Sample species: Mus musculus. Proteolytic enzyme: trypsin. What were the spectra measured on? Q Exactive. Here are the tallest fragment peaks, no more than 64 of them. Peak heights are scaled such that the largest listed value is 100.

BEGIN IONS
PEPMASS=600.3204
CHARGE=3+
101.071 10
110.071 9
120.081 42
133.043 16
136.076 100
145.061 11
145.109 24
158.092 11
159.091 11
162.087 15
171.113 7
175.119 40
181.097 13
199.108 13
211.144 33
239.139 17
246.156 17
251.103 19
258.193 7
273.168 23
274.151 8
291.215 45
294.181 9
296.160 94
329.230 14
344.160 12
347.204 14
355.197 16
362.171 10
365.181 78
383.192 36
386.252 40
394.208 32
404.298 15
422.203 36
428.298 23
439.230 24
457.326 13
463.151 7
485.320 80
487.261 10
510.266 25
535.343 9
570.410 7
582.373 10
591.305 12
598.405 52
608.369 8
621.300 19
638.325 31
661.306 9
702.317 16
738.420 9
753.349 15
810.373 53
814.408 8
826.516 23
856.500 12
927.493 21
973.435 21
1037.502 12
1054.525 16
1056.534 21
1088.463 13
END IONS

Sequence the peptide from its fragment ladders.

Neutral mass 1797.939 Da (precursor m/z 600.3204, 3+).

y ions read from the C-terminal end; the starting point is water plus a proton (19.018):
y1 175.119: +156.101 = R
y2 246.156: +71.037 = A
y3 347.204: +101.048 = T
y4 510.266: +163.062 = Y
y5 638.325: +128.059 = Q
y6 753.349: +115.024 = D
y7 810.373: +57.024 = G
y8 973.435: +163.062 = Y
y9 1088.463: +115.028 = D
Step from the last y ion to MH+: 710.48 = a stretch of undetermined residues

b series, N-terminal residue first, counted from a proton (1.007):
b1 273.168: +272.161 = Q with the terminal +144.10
b2 386.252: +113.084 = L/I
b3 485.320: +99.068 = V
b4 598.405: +113.085 = L/I
b6 826.516: +228.111 = a gap, perhaps D + L/I, or E + V, or M + P

b 598.405 plus y 1088.463 differs from the neutral mass plus two protons by 113.09 = L/I

It matches [+144.1021]-QLVLIDYGDQYTAR, which is 1797.938 Da by calculation. Note that the steps do not separate L from I.

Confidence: 0.99
Ions assigned: y1 (175.119), y2 (246.156), y3 (347.204), y4 (510.266), y5 (638.325), y6 (753.349), y7 (810.373), y8 (973.435), y9 (1088.463), b1 (273.168), b2 (386.252), b3 (485.320), b4 (598.405), b6 (826.516), y1-17 (158.092), y5-17 (621.300), a3 (457.326), a4 (570.410), immonium Q (101.071), immonium Y (136.076), whole tag (145.109)